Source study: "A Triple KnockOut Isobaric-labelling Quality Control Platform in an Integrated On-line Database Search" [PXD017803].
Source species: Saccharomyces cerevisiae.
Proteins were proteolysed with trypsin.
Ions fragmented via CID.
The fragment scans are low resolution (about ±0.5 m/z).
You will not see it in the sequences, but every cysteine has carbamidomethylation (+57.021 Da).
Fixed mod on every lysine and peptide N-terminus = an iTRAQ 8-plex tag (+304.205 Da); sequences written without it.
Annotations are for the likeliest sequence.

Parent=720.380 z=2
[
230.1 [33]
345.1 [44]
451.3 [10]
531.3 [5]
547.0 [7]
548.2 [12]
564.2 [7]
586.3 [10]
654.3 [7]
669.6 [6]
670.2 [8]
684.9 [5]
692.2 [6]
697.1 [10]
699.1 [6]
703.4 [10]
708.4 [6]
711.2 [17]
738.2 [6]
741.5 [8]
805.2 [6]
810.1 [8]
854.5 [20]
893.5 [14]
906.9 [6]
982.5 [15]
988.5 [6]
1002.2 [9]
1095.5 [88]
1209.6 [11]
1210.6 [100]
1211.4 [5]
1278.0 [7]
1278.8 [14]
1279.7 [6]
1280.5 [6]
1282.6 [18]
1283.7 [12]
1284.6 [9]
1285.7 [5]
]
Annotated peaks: 1210.6 (b(7)); 1095.5 (b(6)); 345.1 (y(3)); 230.1 (y(2)); 854.5 (b(4)); 711.2 (parent-18^2+); 982.5 (b(5)); 586.3 (y(5)); 741.5 (b(3)); 1211.4 (b(7) iso1)
Candidate: YCILQIDPN
Conf.: high
Also possible: -
Mods: only the fixed ones
Formula: C57[13C]7H102N15[15N]O19S
Monoisotopic mass: 1438.7433 Da
Precursor neutral mass: 1438.745 Da
Specificity: one end was not made by the enzyme